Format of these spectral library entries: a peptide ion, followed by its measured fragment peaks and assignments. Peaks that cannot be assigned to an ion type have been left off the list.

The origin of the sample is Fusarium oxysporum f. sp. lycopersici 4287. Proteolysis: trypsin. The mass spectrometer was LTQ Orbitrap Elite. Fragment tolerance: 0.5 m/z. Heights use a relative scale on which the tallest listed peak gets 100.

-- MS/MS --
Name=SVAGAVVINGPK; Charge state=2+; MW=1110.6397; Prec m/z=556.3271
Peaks
129.08=4.63 y_1-18
159.11=100.00 a_2
187.17=38.55 b_2
226.14=2.65 y_2-18
240.14=2.15 b_3-18
244.22=3.63 y_2
258.13=3.30 b_3
297.20=5.92 b_4-18
301.20=11.37 y_3
315.11=2.15 b_4
368.27=5.31 b_5-18
386.18=2.51 b_5
398.31=11.54 y_4-17
415.24=20.24 y_4
467.24=2.42 b_6-18
511.33=5.66 y_5-17
512.13=1.33 y_5-17 isotope
528.37=19.48 y_5
529.17=2.80 y_5 isotope
627.51=32.13 y_6
628.48=5.29 y_6 isotope
726.53=22.66 y_7
727.56=4.24 y_7 isotope
797.61=8.62 y_8
798.53=1.66 y_8 isotope
837.61=2.09 y_9-17
854.63=24.28 y_9
855.65=6.88 y_9 isotope
908.66=3.60 y_10-17
909.58=1.17 y_10-17 isotope
925.66=43.02 y_10
926.61=13.88 y_10 isotope
Confidence in the match: 99%

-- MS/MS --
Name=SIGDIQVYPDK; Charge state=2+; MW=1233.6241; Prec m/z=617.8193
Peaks
129.12=30.62 y_1-18
136.09=20.69 Y immonium
147.07=15.56 y_1
173.13=100.00 a_2
201.17=18.73 b_2
244.13=8.50 y_2-18
262.14=11.13 y_2
359.16=34.50 y_3
373.10=14.71 b_4
486.05=17.25 b_5
522.40=22.77 y_4
732.39=7.27 y_6-17
862.55=8.37 y_7
1034.61=16.70 y_9
1035.63=11.87 y_9 isotope
1147.56=7.83 y_10
Confidence in the match: 99%

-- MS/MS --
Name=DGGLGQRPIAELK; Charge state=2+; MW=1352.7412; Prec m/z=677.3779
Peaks
129.12=39.28 y_1-18
147.12=50.49 y_1
173.14=9.16 b_2
230.05=21.98 b_3
242.29=8.66 y_2-18
260.15=58.79 y_2
315.21=11.54 a_4
342.95=9.23 b_7(2+) or b_4
371.30=6.96 y_3-18
483.43=11.24 b_10(2+)
506.28=16.56 y_9(2+)
562.91=7.79 y_10(2+)
620.17=22.45 y_12(2+)
667.44=8.78 b_7-17
668.66=22.05 prec-18(2+)
670.53=9.84 y_6
826.55=6.26 y_7
894.53=12.41 b_9
965.66=13.06 b_10
994.67=8.12 y_9-17
995.77=5.80 y_9-17 isotope
1011.70=23.36 y_9
1012.60=5.94 y_9 isotope
1094.62=100.00 b_11
1095.69=38.28 b_11 isotope
1207.79=16.77 b_12
1208.72=8.80 b_12 isotope
Confidence in the match: 99%

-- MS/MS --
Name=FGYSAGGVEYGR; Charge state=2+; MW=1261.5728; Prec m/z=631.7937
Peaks
136.07=100.00 Y immonium
158.12=4.20 y_1-17
175.05=14.15 y_1
177.07=8.12 a_2
205.16=15.83 b_2
215.10=3.36 y_2-17
232.10=6.39 y_2
368.23=5.31 b_3
378.13=8.43 y_3-17
395.20=18.15 y_3
437.30=5.31 b_4-18
455.20=5.15 b_4
498.42=4.48 a_5
524.26=11.88 y_4
526.30=5.85 b_5
680.48=15.99 y_6
681.41=3.60 y_6 isotope
720.40=4.54 y_7-17
737.48=68.16 y_7
738.39=14.29 y_7 isotope
808.47=51.03 y_8
809.36=18.38 y_8 isotope
877.57=4.21 y_9-18
895.53=69.43 y_9
896.55=16.00 y_9 isotope
1058.51=10.53 y_10
1059.62=3.85 y_10 isotope
1115.67=14.39 y_11
1116.61=5.36 y_11 isotope
Confidence in the match: 99%

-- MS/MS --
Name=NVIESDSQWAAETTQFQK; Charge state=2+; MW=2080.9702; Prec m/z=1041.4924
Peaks
129.14=8.21 y_1-18
147.13=8.12 y_1
186.17=100.00 a_2
214.10=81.40 b_2
258.18=11.18 y_2-17
275.21=8.02 y_2
310.16=9.23 b_3-17
327.26=29.22 b_3
422.17=14.23 y_3
456.31=11.18 b_4
533.35=12.19 y_4-17
550.39=9.19 y_4
651.40=26.81 y_5
652.43=9.23 y_5 isotope
658.41=6.25 b_6
752.49=18.03 y_6
753.46=11.13 y_6 isotope
881.52=11.05 y_7
952.57=23.01 y_8
953.60=12.25 y_8 isotope
1023.57=24.34 y_9
1024.53=15.87 y_9 isotope
1209.62=17.25 y_10
1210.66=15.54 y_10 isotope
Confidence in the match: 99%